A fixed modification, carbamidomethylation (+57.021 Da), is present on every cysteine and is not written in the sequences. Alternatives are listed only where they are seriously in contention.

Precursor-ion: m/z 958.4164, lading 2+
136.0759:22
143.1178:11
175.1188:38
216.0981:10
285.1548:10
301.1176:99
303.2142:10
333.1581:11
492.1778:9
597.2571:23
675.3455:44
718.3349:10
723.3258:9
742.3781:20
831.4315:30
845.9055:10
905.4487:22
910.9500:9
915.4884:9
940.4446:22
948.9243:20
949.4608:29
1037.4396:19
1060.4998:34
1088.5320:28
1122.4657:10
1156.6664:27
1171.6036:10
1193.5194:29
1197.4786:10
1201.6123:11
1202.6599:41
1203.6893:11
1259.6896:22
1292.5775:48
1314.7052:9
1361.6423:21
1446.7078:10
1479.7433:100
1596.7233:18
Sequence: HHSISEGDCVAVFDSQGA
Confidence in the match: 0.60
Close rivals: none of these, 0.40
Measured neutral mass: 1914.818 Da
Ions assigned: 723.3258 [y7]; 1122.4657 [b10]; 1193.5194 [b11]; 597.2571 [b11++]; 1292.5775 [b12]

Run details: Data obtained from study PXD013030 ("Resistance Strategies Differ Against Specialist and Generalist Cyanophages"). Proteins were digested with trypsin. Recorded with HCD fragmentation (instrument: Q Exactive).